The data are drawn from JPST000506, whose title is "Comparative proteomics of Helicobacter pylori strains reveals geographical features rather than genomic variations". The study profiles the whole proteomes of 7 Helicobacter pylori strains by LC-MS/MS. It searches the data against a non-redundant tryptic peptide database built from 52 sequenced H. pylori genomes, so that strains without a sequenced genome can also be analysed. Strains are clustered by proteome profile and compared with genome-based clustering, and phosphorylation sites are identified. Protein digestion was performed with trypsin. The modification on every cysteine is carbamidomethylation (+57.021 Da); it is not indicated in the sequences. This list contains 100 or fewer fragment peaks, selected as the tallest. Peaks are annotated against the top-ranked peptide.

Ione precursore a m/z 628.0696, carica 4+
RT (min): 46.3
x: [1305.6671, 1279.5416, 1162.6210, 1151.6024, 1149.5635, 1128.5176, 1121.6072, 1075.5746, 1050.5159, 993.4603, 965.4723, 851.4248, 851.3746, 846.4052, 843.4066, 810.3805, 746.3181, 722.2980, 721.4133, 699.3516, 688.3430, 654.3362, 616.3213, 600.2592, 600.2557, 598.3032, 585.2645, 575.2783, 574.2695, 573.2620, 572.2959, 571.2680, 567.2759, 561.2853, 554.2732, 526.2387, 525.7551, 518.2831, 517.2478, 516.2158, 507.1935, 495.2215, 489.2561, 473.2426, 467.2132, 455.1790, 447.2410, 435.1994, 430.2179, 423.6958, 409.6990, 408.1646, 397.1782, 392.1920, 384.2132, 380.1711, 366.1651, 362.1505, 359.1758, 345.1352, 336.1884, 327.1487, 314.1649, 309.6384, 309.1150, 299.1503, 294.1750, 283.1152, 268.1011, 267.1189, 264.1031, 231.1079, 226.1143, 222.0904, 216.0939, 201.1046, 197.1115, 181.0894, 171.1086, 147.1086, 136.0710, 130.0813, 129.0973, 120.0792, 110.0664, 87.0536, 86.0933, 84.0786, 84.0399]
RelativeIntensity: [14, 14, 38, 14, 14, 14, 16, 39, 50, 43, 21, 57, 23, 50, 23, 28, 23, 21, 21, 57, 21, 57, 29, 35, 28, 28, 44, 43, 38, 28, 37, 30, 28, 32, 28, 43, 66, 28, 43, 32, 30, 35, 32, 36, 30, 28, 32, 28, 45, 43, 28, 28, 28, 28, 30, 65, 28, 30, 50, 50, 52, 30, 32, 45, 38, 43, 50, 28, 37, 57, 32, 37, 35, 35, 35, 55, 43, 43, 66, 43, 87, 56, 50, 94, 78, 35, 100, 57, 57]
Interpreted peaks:
147.1086  y1 +K
473.2426  y3 +YY
574.2695  y4 +T
688.3430  y5 +N
851.3746  y6 +Y
1162.6210  y9 +PTI
380.1711  b3 +HNQ
309.6384  b5++ +HT
359.1758  b6++ +V
846.4052  b7 +E
423.6958  b7++
993.4603  b8 +F
1050.5159  b9 +G
525.7551  b9++
1149.5635  b10 +V
575.2783  b10++
130.0813  y1-NH3
573.2620  y9-NH3++
721.4133  y12-H2O++
362.1505  b3-H2O
600.2592  b5-H2O
699.3516  b6-H2O
517.2478  b9-NH3++
616.3213  b11-NH3++
965.4723  a8
84.0786  imm K-NH3
87.0536  imm N
120.0792  imm F
Potential peptides:
1. HNQHTVEFGVVVPTIYNTYYK [near certain]
Chemical formula: C117H169N29O33 | Mass error: +2.2 ppm | Measured neutral mass: 2508.249 Da